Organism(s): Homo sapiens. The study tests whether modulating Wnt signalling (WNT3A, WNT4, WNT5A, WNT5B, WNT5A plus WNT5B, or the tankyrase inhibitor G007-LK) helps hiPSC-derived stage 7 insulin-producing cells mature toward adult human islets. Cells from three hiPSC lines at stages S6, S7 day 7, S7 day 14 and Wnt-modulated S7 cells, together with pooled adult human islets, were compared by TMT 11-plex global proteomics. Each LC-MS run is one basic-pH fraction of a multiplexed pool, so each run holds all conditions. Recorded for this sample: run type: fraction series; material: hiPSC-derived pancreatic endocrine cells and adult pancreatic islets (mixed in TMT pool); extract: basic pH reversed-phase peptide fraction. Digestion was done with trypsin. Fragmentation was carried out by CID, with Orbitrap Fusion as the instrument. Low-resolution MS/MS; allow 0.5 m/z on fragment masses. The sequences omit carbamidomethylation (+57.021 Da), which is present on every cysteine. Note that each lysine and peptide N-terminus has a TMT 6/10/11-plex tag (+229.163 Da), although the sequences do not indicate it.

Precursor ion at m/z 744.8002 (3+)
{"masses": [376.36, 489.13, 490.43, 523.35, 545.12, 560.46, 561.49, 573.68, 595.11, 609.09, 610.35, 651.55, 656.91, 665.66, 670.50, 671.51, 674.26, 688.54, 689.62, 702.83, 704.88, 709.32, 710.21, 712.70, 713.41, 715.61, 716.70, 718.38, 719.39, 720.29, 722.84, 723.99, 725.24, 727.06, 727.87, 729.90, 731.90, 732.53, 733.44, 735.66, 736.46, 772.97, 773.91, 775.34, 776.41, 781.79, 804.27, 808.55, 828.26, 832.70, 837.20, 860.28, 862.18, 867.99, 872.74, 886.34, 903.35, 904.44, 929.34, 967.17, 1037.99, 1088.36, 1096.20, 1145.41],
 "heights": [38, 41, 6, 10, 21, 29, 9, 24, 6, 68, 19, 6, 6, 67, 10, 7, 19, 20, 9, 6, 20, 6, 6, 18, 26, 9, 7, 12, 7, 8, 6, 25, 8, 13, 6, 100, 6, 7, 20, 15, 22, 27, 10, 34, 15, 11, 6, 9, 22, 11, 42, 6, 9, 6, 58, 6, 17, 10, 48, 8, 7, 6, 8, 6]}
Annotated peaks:
mz,ion
376.36,y1
489.13,y2
560.46,y3
561.49,y3 isotope
573.68,b7++
609.09,b8++
665.66,b9++
674.26,b2
688.54,y4
689.62,y4 isotope
720.29,b10-H2O++ or y12-H2O++
729.90,y12++ or b10++
772.97,b11++
775.34,y5 or b3
837.20,b12++
872.74,b13++
886.34,y6-NH3
903.35,y6
904.44,y6 isotope
929.34,b14++
1145.41,b7
Suggested sequence: KSTSLLGALQSQAIK - confident, 99%
Modifications: only the fixed ones
Chemical formula: C91[13C]12H181N22[15N]3O28
Theoretical neutral mass: 2231.3822 Da
Precursor error: -1.5 ppm
Protein match: Vacuolar protein sorting-associated protein 54 (VPS54, Q9P1Q0)
Position in protein: 656-670
Protein's organism: Homo sapiens
Neutral mass: 2231.379 Da